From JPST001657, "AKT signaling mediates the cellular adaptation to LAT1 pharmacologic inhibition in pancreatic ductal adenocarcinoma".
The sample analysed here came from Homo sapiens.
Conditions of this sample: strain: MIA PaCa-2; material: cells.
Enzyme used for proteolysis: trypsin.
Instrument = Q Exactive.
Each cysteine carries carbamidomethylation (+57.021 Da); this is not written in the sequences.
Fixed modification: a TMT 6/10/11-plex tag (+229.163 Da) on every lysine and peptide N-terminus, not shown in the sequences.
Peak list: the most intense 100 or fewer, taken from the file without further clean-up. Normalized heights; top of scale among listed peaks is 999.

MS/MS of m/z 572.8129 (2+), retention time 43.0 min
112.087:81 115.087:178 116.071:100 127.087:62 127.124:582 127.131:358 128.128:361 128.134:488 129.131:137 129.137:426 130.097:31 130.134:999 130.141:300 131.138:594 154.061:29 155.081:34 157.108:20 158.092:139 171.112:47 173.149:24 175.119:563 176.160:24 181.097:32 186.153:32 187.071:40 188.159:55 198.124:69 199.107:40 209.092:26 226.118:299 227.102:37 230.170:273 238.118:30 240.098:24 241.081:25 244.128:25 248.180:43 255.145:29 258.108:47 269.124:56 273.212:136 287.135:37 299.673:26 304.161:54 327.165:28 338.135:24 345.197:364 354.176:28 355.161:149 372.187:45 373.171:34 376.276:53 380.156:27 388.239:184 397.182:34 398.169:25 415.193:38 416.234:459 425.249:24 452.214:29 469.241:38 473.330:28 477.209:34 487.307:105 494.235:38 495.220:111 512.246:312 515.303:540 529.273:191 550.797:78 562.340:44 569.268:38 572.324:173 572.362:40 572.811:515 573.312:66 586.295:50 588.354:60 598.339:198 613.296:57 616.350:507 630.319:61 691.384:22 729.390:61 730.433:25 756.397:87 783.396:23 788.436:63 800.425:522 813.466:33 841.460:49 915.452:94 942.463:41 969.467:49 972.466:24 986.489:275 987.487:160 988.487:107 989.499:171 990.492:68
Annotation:
112.087 imm(R-NH3)
127.124 reporter ion
127.131 reporter ion
128.128 reporter ion
128.134 reporter ion
129.131 reporter ion
129.137 reporter ion
130.134 reporter ion
130.141 reporter ion
131.138 reporter ion
157.108 y1-H2O
158.092 y1-NH3
171.112 internal-AV
175.119 y1
181.097 internal-TP-H2O
198.124 internal-PQ-CO
199.107 internal-TP
226.118 internal-PQ
230.170 cleaved tag
240.098 internal-QE-H2O
258.108 internal-QE
287.135 y2-NH3
304.161 y2
327.165 internal-TPQ
345.197 b1
355.161 internal-PQE
388.239 a2
415.193 y3-NH3
416.234 b2
487.307 a3
512.246 y4-NH3
515.303 b3
529.273 y4
572.811 prec²⁺
573.312 prec²⁺ M+1
588.354 a4
598.339 b4-H2O
613.296 y5-NH3
616.350 b4
630.319 y5
729.390 y6
783.396 y7-NH3
800.425 y7
813.466 a6
841.460 b6
Match: DAVTPQER (confident)
Modified residues: only the fixed ones | Monoisotopic mass: 1143.6087 Da | Source protein: Cyanocobalamin reductase / alkylcobalamin dealkylase (MMACHC, Q9Y4U1) | Protein positions: 207-214 | Neutral mass: 1143.611 Da